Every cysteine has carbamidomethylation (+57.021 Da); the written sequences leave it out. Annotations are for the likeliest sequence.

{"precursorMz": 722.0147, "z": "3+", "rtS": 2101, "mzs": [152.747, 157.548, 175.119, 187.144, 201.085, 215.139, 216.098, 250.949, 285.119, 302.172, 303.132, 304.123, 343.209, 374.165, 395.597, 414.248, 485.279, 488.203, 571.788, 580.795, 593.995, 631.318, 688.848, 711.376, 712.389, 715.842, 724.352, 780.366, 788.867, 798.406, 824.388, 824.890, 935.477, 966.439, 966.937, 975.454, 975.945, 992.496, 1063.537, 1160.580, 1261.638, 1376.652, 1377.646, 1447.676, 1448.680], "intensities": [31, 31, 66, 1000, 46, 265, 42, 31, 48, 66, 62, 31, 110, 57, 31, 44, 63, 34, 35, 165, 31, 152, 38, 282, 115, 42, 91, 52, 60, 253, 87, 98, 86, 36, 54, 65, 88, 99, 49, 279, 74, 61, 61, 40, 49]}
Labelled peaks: y1 at 175.119, y3 at 343.209, y4 at 414.248, y5 at 485.279, y7 at 711.376, y8 at 798.406, y9 at 935.477, y10 at 992.496, y11 at 1063.537, y12 at 1160.580, y12 2+ at 580.795, y13 at 1261.638, y13 2+ at 631.318, y14 at 1376.652, y15 at 1447.676, y15 2+ at 724.352, y16 2+ at 788.867, y17 2+ at 824.388, y20 2+ at 975.454, b2 at 215.139, b3 at 302.172, y12-H2O 2+ at 571.788, y15-NH3 2+ at 715.842, y16-NH3 2+ at 780.366, y20-H2O 2+ at 966.439, y20-NH3 2+ at 966.937, a2 at 187.144, internal AE at 201.085, internal SQ at 216.098, internal SSQ-H2O at 285.119, internal SSQ at 303.132, internal SSQA at 374.165, y17 2+ isotope at 824.890, y14 isotope at 1377.646, y15 isotope at 1448.680
Sequence: TISSQAEADTPAGHSPEAAPAR
Reliability: 99%
Elemental formula: C89H142N28O35; Matched intensity: 90%; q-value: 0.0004; Source protein: Transcriptional regulator, TetR family (ttk, Q1LS48); Residues: 4-25; Taxon: Cupriavidus metallidurans; Precursor neutral mass: 2163.022 Da; Cleavage: one end was not made by the enzyme

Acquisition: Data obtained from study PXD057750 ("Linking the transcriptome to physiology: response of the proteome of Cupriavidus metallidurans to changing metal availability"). The sample material stems from Cupriavidus metallidurans CH34. The sample: medium: Tris-buffered mineral salt medium with sodium gluconate. The protease used was trypsin. Data were collected with HCD fragmentation on Orbitrap Exploris 480.